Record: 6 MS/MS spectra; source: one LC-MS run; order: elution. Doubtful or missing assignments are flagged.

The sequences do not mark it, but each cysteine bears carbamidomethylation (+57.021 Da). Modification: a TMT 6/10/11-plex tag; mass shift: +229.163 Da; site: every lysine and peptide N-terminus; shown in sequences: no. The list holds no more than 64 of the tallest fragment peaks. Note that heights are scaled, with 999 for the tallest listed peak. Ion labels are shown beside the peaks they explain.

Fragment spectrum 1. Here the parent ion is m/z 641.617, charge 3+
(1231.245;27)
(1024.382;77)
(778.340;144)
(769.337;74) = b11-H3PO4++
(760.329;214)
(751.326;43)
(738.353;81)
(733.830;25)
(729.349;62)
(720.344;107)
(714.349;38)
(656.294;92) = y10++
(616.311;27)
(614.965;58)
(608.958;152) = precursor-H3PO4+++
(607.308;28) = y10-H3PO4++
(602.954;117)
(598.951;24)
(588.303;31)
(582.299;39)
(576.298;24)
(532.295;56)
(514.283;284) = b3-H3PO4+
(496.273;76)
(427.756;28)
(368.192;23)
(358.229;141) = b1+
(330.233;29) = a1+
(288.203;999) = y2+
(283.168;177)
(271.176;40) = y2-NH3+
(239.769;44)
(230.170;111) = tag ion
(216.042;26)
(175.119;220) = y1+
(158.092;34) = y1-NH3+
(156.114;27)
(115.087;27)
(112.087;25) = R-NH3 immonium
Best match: QSS[+79.9663]PPRNNYS[+79.9663]DLR
Conf.: low
Could also be: QSS[+79.9663]PPRNNY[+79.9663]SDLR - very low; QSSPPRNNY[+79.9663]S[+79.9663]DLR - very low

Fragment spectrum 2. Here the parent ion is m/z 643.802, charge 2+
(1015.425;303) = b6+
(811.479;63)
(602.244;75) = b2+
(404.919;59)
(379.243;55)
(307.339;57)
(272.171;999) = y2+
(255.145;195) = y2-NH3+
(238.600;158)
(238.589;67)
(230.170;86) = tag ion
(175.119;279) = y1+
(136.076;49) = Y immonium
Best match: Y[+79.9663]EINADPR
Conf.: high
Elemental formula: C50[13C]4H85N13[15N]O20P | Calculated mass: 1285.5907 Da | Intensity explained: 81% | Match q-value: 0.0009

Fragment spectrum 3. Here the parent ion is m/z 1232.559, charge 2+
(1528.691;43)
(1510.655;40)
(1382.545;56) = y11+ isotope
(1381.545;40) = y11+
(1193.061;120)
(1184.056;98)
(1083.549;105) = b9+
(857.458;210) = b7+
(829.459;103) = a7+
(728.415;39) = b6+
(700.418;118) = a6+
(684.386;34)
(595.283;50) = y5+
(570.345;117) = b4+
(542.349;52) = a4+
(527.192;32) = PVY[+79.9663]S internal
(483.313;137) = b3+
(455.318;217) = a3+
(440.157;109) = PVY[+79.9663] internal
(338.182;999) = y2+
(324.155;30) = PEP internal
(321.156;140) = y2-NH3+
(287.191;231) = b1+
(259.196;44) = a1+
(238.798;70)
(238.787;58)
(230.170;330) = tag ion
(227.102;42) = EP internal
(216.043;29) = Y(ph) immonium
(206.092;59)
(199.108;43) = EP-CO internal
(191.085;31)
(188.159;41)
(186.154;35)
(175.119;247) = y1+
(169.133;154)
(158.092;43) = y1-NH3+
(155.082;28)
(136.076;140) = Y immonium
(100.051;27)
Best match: GPVSGTEPEPVY[+79.9663]SMEAADYR
Conf.: moderate
Could also be: GPVSGTEPEPVYS[+79.9663]MEAADYR - very low

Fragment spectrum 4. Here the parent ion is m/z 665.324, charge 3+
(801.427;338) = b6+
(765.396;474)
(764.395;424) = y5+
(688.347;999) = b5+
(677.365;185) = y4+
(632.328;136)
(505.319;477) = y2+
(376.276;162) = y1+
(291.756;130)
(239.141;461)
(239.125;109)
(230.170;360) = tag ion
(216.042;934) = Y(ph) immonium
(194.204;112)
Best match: SAENGIY[+79.9663]SVSGDEK
Conf.: moderate
Could also be: SAENGIYS[+79.9663]VSGDEK - very low

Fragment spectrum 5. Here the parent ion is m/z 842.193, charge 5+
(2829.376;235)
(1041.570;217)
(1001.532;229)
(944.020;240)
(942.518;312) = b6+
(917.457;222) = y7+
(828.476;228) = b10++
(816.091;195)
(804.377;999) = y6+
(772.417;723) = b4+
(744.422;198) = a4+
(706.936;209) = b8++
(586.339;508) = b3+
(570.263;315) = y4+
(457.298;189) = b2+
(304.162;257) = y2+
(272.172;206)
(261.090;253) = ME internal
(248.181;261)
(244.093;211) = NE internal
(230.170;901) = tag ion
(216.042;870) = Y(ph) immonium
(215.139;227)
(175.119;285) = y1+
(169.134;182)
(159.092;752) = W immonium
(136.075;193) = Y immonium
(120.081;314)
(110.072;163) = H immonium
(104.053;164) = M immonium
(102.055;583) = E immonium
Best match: INEWLGIKNETEDQY[+79.9663]ALMEDEDDLPHHEER
Conf.: moderate
Could also be: INEWLGIKNET[+79.9663]EDQYALMEDEDDLPHHEER - very low

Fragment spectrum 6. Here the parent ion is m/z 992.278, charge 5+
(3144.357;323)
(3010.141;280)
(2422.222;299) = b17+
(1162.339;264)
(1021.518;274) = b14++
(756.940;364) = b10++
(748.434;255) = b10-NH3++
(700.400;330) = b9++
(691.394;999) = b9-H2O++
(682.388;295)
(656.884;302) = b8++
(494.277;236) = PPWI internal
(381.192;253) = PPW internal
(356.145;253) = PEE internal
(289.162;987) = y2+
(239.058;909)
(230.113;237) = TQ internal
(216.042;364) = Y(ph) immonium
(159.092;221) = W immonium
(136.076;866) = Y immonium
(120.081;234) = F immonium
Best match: KHTTTPSTSLY[+79.9663]ATNPPWIFTQEAPEEGTGGFDGIYYGDNR
Conf.: low
Could also be: KHTTTPSTSLYATNPPWIFTQEAPEEGTGGFDGIYY[+79.9663]GDNR - very low; KHTTTPSTSLYATNPPWIFTQEAPEEGTGGFDGIY[+79.9663]YGDNR - very low

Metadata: Taxonomy: Homo sapiens. The study examines tyrosine kinase signaling networks downstream of HER2 inhibition in HER2-positive breast cancer cells, using a HER2-targeting DARPin, to look for a common adaptive response program. Phosphotyrosine peptides were enriched and quantified label-free by LC-MS. Tryptic digestion, phosphotyrosine immunoprecipitation followed by IMAC enrichment; label-free LC-MS/MS on a Q Exactive. Sample conditions: material: epithelial cells; health: HER2-positive breast cancer; extract: phosphotyrosine immunoprecipitation and IMAC phosphopeptide enrichment. Peptides were generated by digestion with trypsin. MS/MS on Q Exactive, fragmentation by HCD.